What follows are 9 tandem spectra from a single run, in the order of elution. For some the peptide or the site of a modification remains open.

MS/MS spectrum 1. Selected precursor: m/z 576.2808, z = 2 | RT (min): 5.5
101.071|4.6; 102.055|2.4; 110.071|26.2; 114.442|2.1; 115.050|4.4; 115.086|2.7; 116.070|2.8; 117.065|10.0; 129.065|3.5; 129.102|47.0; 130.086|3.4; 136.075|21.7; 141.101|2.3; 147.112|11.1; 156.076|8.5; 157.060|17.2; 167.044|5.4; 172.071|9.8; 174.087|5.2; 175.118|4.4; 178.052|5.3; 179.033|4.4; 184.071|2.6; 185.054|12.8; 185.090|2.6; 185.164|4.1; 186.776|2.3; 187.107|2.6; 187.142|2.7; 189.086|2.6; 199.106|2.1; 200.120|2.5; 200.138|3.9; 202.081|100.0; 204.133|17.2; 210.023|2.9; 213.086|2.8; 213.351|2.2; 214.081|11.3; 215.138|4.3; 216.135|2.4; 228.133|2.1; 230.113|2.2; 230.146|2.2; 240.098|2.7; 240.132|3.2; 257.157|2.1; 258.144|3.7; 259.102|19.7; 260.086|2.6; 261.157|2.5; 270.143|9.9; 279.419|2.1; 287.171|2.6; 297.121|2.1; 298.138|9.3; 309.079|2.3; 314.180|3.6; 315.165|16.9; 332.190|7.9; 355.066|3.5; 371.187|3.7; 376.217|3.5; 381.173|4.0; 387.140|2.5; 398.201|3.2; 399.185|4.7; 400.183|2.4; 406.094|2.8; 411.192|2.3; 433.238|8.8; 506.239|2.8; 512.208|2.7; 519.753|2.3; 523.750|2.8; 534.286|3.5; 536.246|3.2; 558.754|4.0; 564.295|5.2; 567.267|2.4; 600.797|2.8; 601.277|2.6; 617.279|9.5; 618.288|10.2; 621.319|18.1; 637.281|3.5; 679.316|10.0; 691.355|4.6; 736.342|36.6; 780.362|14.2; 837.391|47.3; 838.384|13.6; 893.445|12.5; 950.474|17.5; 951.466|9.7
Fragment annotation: none
Best hit: unassigned

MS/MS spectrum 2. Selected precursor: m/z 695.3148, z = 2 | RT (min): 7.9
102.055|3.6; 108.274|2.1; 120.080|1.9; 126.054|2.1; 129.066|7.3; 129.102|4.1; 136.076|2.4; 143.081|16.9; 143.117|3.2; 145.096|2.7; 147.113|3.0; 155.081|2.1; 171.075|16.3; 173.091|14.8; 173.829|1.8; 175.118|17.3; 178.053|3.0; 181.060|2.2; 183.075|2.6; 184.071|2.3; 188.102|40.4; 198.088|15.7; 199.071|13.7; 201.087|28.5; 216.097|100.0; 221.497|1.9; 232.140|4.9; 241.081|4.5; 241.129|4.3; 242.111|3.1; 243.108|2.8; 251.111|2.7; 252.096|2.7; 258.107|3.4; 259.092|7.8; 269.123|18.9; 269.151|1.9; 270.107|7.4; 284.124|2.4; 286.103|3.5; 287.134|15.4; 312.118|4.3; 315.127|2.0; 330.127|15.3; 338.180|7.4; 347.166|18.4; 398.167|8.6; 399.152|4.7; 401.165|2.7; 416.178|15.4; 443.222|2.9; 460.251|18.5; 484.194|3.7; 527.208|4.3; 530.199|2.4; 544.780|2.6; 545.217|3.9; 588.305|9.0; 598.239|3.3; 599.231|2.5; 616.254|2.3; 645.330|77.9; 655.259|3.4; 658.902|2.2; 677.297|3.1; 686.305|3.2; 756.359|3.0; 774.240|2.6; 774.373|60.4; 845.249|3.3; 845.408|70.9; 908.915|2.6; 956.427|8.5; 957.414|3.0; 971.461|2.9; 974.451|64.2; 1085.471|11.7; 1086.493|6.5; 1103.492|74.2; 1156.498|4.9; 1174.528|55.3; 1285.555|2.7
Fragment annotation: y1 +R at 175.12 | y2 +D(cam) at 347.17 | y3 +L at 460.25 | y4 +Q at 588.31 | y5 +G at 645.33 | y6 +E at 774.37 | y7 +A at 845.41 | y8 +E at 974.45 | y9 +E at 1103.49 | y10 +A at 1174.53 | b2 +NT at 216.10 | b3 +A at 287.13 | b4 +E at 416.18 | b5 +E at 545.22 | b6 +A at 616.25 | y3-NH3 at 443.22 | y6-H2O at 756.36 | b2-H2O at 198.09 | b2-NH3 at 199.07 | b3-H2O at 269.12 | b3-NH3 at 270.11 | b4-H2O at 398.17 | b4-NH3 at 399.15 | b5-H2O at 527.21 | b6-H2O at 598.24 | b6-NH3 at 599.23 | a2 at 188.10 | p-H2O++ at 686.31 | internal TA-CO at 145.10 | internal TA-H2O at 155.08 | internal TA at 173.09 | internal AE-H2O at 183.08 | internal AE at 201.09 | internal EE-H2O at 241.08 | internal AEG at 258.11 | internal EE at 259.09 | internal AEE-H2O at 312.12 | internal EGQ at 315.13 | internal AEE at 330.13 | internal AEEA at 401.17 | imm E at 102.06
Best hit: NTAEEAEGQLD(cam)R
Probability correct: 0.75

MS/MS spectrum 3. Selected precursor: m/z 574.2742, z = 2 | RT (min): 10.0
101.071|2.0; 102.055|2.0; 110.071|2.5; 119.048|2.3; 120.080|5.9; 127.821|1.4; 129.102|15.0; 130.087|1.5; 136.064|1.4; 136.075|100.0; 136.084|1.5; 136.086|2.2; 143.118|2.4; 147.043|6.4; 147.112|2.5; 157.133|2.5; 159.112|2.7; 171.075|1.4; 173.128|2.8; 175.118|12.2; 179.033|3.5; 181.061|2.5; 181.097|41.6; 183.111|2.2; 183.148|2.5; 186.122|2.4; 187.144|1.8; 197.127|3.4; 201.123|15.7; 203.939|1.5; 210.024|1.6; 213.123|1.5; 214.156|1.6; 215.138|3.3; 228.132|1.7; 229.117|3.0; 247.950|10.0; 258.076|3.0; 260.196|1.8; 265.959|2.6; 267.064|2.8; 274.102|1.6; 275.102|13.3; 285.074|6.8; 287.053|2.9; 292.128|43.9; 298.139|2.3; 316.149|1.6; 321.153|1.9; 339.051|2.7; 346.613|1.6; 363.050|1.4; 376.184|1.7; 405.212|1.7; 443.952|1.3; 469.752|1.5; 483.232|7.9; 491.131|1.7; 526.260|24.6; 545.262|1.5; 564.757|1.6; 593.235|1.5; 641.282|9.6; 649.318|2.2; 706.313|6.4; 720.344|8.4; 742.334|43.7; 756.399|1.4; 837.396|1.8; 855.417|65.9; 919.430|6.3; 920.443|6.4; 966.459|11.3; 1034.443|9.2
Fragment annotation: y1 +R at 175.12 | y4 +TSY at 526.26 | y5 +D at 641.28 | y6 +T at 742.33 | y7 +I at 855.42 | b2 +YQ at 292.13 | b3 +I at 405.21 | y8-H2O++ at 483.23 | b2-NH3 at 275.10 | internal IT-CO at 187.14 | internal IT-H2O at 197.13 | internal IT at 215.14 | imm Q at 101.07 | imm Y at 136.08
Best hit: YQITDTSYR with an M+1 precursor
Probability correct: 0.99
Molecular formula: C50H75N13O18 | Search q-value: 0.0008

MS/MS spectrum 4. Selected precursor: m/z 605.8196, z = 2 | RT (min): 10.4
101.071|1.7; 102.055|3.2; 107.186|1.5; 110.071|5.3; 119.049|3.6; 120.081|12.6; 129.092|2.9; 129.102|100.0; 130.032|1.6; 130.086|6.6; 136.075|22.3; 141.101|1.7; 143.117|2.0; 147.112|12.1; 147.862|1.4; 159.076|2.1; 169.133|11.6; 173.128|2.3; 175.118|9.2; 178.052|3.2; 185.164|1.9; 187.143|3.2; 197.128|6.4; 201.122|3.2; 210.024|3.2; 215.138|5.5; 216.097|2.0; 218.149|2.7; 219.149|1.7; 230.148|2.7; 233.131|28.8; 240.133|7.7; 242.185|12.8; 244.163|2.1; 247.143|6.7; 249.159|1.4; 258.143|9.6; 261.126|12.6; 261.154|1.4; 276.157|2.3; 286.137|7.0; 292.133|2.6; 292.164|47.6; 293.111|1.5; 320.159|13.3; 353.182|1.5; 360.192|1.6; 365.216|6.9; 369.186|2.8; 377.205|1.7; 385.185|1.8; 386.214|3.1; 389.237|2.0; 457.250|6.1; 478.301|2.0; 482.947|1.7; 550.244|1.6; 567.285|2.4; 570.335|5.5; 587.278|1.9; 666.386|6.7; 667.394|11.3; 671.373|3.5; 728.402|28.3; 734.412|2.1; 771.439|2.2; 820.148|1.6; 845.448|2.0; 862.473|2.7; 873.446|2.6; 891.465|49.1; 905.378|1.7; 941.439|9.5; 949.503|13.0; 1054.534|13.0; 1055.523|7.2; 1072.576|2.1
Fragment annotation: y1 +K at 147.11 | y2 +A at 218.15 | y3 +F at 365.22 | y4 +I at 478.30 | y6 +QQ at 734.41 | y7 +Q at 862.47 | y8 +S at 949.50 | b2 +M(ox)L at 261.13 | y1-H2O at 129.10 | y1-NH3 at 130.09 | y2-NH3 at 201.12 | y7-NH3 at 845.45 | b2-CH4SO at 197.13 | a2 at 233.13 | a3 at 320.16 | imm Q at 101.07 | imm F at 120.08
Best hit: M(ox)LSQQQIFAK with an M+1 precursor
Probability correct: 0.95
Molecular formula: C53H88N14O16S | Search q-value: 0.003

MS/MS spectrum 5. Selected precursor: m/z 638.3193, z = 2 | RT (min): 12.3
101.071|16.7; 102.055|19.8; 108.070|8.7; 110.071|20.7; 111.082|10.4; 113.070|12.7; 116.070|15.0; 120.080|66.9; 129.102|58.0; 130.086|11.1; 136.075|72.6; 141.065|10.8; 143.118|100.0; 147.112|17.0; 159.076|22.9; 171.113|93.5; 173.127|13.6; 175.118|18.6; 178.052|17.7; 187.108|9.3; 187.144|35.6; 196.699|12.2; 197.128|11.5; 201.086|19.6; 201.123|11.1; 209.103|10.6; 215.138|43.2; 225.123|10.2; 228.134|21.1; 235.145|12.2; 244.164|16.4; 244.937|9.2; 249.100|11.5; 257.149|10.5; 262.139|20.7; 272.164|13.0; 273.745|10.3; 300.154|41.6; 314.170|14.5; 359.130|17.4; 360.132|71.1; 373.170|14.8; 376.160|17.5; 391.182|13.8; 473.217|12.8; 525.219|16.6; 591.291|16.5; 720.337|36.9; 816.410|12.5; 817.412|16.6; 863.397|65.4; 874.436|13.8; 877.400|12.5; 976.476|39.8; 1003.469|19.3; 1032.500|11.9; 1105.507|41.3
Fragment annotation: y1 +K at 147.11 | y2 +D at 262.14 | y3 +E at 391.18 | y5 +SL at 591.29 | y6 +E at 720.34 | y7 +E(me) at 863.40 | y8 +L at 976.48 | y9 +E at 1105.51 | b2 +VA at 171.11 | b3 +E at 300.15 | y1-H2O at 129.10 | y1-NH3 at 130.09 | y3-H2O at 373.17 | a2 at 143.12 | a3 at 272.16 | internal AEL at 314.17 | imm E at 102.06
Best hit: VAELE(me)ESLEDK
Probability correct: 0.90
Molecular formula: C54H90N12O23 | Mass error: -0.1 ppm | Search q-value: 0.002

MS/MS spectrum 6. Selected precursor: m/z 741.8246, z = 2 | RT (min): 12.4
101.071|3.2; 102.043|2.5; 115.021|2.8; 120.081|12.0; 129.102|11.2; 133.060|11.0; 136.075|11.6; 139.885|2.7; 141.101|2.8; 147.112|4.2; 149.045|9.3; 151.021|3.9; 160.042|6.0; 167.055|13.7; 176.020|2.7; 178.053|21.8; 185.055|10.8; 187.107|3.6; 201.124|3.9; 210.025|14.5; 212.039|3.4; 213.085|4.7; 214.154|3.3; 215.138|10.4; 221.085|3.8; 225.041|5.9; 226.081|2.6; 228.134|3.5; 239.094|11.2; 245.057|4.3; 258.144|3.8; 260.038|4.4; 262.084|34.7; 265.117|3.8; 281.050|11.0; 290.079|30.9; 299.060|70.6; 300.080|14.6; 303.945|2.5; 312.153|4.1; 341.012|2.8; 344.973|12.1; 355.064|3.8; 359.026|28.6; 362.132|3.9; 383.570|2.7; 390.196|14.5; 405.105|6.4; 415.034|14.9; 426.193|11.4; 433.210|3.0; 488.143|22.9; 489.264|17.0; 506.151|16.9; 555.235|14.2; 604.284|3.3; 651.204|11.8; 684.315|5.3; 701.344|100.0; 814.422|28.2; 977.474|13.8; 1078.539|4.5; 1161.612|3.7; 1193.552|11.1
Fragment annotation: none
Best hit: no peptide assigned

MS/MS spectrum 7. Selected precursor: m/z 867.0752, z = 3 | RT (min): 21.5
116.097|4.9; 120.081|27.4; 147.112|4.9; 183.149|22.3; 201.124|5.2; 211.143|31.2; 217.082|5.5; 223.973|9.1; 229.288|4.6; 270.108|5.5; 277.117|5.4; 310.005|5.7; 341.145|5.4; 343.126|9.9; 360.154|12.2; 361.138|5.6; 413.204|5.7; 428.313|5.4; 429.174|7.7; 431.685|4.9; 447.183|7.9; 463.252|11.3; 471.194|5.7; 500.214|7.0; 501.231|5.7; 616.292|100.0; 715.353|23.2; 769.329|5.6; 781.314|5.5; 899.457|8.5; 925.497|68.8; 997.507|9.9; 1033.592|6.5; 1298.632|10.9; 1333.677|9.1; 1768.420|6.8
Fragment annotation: y1 +K at 147.11 | y5 at 616.29 | y6 +V at 715.35 | y8 +PL at 925.50 | y8++ at 463.25 | b2 +SE at 217.08 | y4-H2O at 501.23 | internal PL-CO at 183.15 | internal PL at 211.14 | internal PDQ at 341.15 | internal PFD at 360.15 | internal SPFD at 447.18 | imm F at 120.08
Best hit: SENFSNEIFSPFDSAPLVPDQEK with an M+2 precursor
Probability correct: 0.60

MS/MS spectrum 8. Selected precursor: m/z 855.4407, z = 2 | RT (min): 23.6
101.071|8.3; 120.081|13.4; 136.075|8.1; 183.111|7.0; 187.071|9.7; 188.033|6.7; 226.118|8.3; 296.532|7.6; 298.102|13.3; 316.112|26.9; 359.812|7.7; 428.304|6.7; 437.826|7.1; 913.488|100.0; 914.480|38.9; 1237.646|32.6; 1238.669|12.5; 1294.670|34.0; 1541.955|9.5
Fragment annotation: y7 at 913.49 | y11 at 1294.67 | b2 +EG at 187.07 | b3 +E at 316.11 | b3-H2O at 298.10 | internal PQ at 226.12 | imm Q at 101.07 | imm F at 120.08
Best hit: EGEVGPQVPFFSLFR with an M+1 precursor
Probability correct: 0.80

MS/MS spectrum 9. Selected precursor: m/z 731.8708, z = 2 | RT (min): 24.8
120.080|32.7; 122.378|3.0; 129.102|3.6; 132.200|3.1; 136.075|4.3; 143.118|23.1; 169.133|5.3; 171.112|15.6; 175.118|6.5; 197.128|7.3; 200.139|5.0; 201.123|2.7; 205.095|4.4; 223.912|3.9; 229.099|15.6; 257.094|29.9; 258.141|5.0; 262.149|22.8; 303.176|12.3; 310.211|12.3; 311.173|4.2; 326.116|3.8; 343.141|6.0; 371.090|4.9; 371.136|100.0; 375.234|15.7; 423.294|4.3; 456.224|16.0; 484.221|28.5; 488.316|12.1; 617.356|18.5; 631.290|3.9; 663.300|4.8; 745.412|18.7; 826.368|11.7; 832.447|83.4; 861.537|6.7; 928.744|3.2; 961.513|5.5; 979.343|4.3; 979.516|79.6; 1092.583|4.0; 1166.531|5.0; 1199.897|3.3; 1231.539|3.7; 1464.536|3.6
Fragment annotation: y1 +R at 175.12 | y2 +S at 262.15 | y3 +I at 375.23 | y4 +I at 488.32 | y5 +E at 617.36 | y6 +Q at 745.41 | y7 +S at 832.45 | y8 +F at 979.52 | b2 +C(pyrocam)L at 257.09 | b3 +N at 371.14 | b4 +L at 484.22 | b5 +F at 631.29 | y8-H2O at 961.51 | a2 at 229.10 | a3 at 343.14 | a4 at 456.22 | internal IS at 201.12 | imm F at 120.08
Best hit: C(pyrocam)LNLFSQEIISR
Probability correct: 0.75

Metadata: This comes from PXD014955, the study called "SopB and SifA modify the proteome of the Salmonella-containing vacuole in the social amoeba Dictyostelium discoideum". Species in the dataset: Dictyostelium discoideum and Salmonella enterica subsp. enterica serovar Typhimurium str. 14028S. The digestion used trypsin. Tandem mass spectra were obtained on Q Exactive by means of HCD fragmentation.